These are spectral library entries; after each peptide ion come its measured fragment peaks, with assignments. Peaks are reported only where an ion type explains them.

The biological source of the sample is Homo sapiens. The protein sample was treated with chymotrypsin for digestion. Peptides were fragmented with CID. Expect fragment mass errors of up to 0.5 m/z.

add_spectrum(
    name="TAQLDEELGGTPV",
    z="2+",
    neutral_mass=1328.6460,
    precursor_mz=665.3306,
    moz=[215.2, 316.2, 412.2, 430.2, 529.3, 543.3, 544.2, 640.2, 641.3, 656.4, 658.2, 787.3, 788.2, 801.3, 883.4, 900.4, 901.5, 916.4, 957.4, 1014.6, 1015.5, 1029.5, 1097.5, 1115.5, 1116.5],
    abundance=[24.9, 4.8, 10.3, 9.4, 8.4, 7.6, 2.5, 2.2, 2.7, 100.0, 8.4, 11.4, 3.1, 6.9, 1.9, 18.8, 7.5, 5.7, 7.3, 9.6, 3.7, 5.2, 12.2, 81.5, 30.7],
    ion=["y2", "y3", "y5-H2O", "y5", "b5", "y6", "y6 isotope", "b6-H2O", "b6-NH3", "p-H2O++", "b6", "b7", "b7 isotope", "y8", "b8-NH3", "b8", "b8 isotope", "y9", "b9", "b10", "b10 isotope", "y10", "b11-H2O", "b11", "b11 isotope"]
)
Chance of being right: 99%

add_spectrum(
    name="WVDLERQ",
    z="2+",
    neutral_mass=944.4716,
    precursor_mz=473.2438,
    moz=[147.1, 258.2, 269.1, 286.2, 303.2, 384.2, 401.2, 432.2, 514.3, 545.3, 660.3, 661.3, 759.4, 782.4, 799.4, 800.4],
    abundance=[2.0, 33.7, 3.6, 24.6, 5.2, 2.9, 5.0, 7.9, 2.6, 8.2, 100.0, 20.5, 5.2, 2.7, 8.2, 2.0],
    ion=["y1", "a2", "b2-NH3", "b2", "y2", "b3-NH3", "b3", "y3", "b4", "y4", "y5", "y5 isotope", "y6", "b6-NH3", "b6", "b6 isotope"]
)
Chance of being right: 99%

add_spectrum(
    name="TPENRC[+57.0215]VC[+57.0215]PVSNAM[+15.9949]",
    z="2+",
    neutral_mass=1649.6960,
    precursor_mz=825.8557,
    moz=[421.2, 438.2, 570.3, 598.4, 617.3, 634.3, 635.2, 707.9, 743.4, 775.5, 794.2, 795.2, 817.1, 857.4, 858.4, 1017.5, 1018.5, 1213.6, 1214.6, 1300.6, 1301.6, 1414.7],
    abundance=[9.2, 28.0, 6.5, 10.1, 6.3, 86.8, 11.7, 12.0, 72.9, 7.6, 92.9, 15.8, 46.0, 66.9, 15.6, 95.7, 22.3, 100.0, 23.1, 18.6, 6.4, 13.1],
    ion=["y4-NH3", "y4", "a5", "b5", "y6-NH3", "y6", "y6 isotope", "b12++", "b13++", "y13++", "y7", "y7 isotope", "p-H2O++", "b7", "b7 isotope", "b8", "b8 isotope", "b10", "b10 isotope", "b11", "b11 isotope", "b12"]
)
Chance of being right: 99%

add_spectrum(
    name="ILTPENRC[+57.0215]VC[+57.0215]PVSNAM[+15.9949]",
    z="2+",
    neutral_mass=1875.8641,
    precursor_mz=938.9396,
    moz=[438.2, 634.3, 635.3, 720.6, 775.6, 794.3, 795.3, 816.9, 824.4, 826.1, 856.6, 929.8, 1053.4, 1083.5, 1084.6, 1243.6, 1244.6, 1439.7, 1440.8, 1526.8],
    abundance=[16.0, 43.4, 13.4, 7.2, 100.0, 40.5, 12.7, 3.6, 6.4, 62.5, 47.7, 5.3, 3.6, 33.1, 18.7, 42.5, 24.2, 28.2, 27.7, 3.7],
    ion=["y4", "y6", "y6 isotope", "b12++", "y13++", "y7", "y7 isotope", "y14-H2O++", "b7", "y14++", "b15++", "p-H2O++", "y9", "b9", "b9 isotope", "b10", "b10 isotope", "b12", "b12 isotope", "b13"]
)
Chance of being right: 99%